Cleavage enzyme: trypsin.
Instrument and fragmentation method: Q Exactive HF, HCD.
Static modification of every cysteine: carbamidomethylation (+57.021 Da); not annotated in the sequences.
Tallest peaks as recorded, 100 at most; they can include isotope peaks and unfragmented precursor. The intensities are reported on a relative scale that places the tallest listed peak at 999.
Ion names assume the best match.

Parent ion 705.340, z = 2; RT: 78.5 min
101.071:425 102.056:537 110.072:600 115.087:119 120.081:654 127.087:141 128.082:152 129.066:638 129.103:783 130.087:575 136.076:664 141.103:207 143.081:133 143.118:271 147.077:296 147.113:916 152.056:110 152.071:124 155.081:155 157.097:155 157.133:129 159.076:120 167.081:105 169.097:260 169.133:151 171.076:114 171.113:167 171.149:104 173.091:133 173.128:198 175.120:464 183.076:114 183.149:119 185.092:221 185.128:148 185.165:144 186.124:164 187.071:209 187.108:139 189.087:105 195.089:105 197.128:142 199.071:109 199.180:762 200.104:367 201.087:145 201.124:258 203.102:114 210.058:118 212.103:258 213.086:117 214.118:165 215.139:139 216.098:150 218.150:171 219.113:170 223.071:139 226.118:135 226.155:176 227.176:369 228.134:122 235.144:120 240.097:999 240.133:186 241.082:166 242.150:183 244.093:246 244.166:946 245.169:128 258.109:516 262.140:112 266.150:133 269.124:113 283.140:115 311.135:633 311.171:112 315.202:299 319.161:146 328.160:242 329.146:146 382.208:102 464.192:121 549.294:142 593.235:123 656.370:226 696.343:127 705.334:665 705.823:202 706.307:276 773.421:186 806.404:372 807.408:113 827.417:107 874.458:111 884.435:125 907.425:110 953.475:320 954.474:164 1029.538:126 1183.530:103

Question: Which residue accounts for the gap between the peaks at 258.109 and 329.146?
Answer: Between the peaks lies a gap of 71.037, matching alanine (A), for which the residue mass is 71.037.

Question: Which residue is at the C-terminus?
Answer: Lysine, symbol K.

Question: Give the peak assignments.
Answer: 147.113: y1 +K; 244.166: y2 +P; 315.202: y3 +A; 806.404: y8; 953.475: y9 +F; 258.109: b2 +EQ; 329.146: b3 +A; 129.103: y1-H2O; 130.087: y1-NH3; 226.155: y2-H2O; 240.097: b2-H2O; 241.082: b2-NH3; 311.135: b3-H2O; 102.056: a1; 705.334: prec++; 328.160: internal-QAQ; 101.071: immonium Q; 120.081: immonium F; 245.169: y2 isotope; 807.408: y8 isotope; 954.474: y9 isotope

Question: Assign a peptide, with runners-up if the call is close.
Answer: {"EQAQFGEASFAPK": "99%"}

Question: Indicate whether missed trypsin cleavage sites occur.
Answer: The peptide contains none.